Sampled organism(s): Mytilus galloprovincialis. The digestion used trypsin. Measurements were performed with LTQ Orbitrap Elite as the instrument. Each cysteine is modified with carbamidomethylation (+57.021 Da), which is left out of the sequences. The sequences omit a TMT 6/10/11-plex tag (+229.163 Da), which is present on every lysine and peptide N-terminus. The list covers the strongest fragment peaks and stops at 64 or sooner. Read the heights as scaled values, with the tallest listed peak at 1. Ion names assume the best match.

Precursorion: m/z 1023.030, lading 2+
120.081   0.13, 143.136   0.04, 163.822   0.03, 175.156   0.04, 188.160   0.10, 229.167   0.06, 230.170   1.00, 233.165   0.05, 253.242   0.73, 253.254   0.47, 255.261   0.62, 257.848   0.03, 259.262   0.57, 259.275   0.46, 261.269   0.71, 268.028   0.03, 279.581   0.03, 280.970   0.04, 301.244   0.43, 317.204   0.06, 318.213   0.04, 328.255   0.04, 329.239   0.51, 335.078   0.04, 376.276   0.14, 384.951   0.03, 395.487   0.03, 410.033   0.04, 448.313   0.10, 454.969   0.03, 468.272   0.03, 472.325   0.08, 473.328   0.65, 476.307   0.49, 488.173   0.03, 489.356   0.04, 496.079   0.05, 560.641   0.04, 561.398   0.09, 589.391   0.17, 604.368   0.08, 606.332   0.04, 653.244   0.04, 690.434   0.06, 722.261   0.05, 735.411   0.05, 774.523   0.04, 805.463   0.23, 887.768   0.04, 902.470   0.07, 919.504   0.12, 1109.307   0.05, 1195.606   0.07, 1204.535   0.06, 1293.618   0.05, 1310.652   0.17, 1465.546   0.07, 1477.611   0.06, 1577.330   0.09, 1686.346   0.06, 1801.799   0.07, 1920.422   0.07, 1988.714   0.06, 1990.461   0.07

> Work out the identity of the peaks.
376.276: y1 | 473.328: y2 | 604.368: y3 | 735.411: y4 | 329.239: b1 | 476.307: b2 | 589.391: b3 | 690.434: b4 | 805.463: b5 | 919.504: b6 | 1195.606: b8 | 1310.652: b9 | 902.470: b6-NH3 | 1293.618: b9-NH3 | 301.244: a1 | 448.313: a2 | 561.398: a3 | 120.081: immonium F | 230.170: whole tag

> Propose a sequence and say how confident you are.
VFITDNFEDMMPK
Est. probability: 99%
Alternative assignments: none close

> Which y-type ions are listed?
y1, y2, y3 and y4.

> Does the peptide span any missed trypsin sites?
Missed cleavages: none.

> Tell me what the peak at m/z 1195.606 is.
It is b8 at m/z 1195.606: the first 8 residues (VFITDNFE), charge 1+.

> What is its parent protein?
Heat shock protein 90kDa beta (MGAL_10B072105, A0A8B6BR27), residues 425 to 437 (not unique: other genes encoding it, 1).